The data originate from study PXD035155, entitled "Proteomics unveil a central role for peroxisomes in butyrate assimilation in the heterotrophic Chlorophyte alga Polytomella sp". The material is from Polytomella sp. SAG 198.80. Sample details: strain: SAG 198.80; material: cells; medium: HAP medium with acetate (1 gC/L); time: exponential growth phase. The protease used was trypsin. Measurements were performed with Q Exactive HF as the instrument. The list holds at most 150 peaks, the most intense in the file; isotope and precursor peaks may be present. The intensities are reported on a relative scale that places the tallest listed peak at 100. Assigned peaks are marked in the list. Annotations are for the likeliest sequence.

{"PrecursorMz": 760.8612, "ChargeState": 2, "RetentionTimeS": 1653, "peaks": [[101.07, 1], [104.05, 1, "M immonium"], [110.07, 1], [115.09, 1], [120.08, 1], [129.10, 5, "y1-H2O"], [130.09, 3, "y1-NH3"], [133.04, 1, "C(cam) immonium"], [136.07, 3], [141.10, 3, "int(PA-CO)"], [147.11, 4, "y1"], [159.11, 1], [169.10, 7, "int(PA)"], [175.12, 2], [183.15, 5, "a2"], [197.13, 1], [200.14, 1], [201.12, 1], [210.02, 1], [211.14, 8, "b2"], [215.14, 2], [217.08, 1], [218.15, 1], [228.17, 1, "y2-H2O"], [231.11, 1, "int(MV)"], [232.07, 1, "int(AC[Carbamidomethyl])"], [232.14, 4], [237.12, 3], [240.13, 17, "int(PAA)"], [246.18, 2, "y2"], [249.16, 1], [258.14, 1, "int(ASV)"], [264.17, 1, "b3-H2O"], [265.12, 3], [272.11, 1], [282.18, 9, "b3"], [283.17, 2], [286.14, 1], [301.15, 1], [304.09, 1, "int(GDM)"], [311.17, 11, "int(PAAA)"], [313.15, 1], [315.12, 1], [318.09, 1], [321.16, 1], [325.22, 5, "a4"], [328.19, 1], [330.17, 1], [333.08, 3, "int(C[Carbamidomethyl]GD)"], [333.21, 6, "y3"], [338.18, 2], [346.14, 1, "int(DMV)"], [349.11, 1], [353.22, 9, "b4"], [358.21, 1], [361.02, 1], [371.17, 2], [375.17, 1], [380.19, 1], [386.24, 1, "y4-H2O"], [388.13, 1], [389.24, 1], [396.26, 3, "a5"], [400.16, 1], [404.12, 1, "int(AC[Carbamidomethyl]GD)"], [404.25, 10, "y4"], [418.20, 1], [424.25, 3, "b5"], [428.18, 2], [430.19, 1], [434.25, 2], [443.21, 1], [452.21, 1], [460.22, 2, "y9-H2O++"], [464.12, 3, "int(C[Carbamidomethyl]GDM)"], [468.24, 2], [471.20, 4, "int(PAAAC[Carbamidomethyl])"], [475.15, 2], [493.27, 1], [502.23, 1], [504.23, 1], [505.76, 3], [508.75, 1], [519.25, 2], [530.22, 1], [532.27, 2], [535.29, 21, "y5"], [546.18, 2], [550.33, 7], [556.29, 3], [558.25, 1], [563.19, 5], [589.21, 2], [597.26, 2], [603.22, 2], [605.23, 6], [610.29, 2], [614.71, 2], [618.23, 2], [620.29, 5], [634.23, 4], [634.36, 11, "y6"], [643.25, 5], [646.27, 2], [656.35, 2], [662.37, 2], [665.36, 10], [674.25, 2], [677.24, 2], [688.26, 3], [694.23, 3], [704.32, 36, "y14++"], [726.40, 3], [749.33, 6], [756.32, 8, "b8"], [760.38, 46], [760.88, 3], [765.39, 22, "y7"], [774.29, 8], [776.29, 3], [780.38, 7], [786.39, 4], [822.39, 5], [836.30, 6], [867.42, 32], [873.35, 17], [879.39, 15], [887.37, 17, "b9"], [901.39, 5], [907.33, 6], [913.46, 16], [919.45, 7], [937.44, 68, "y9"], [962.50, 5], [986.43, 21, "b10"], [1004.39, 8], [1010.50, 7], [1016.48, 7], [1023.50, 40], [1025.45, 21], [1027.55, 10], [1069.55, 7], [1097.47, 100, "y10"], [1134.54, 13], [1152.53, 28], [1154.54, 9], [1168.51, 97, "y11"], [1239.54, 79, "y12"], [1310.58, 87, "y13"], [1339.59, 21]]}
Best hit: LPAAAC[Carbamidomethyl]GDMVMASVK (confidence 0.99)
Modified residues: carbamidomethylation on C6
Error: -7.8 ppm
Bonds covered: 13 of 14
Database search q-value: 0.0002
Likely co-fragmented peptide: ELKDKEGLDVEGVSDDVIYR (3+, m/z 760.38): y1 at 175.12, y2 at 338.18, y4 at 550.33, y5 at 665.36, y6 at 780.38, y7 at 867.42, y9 at 1023.50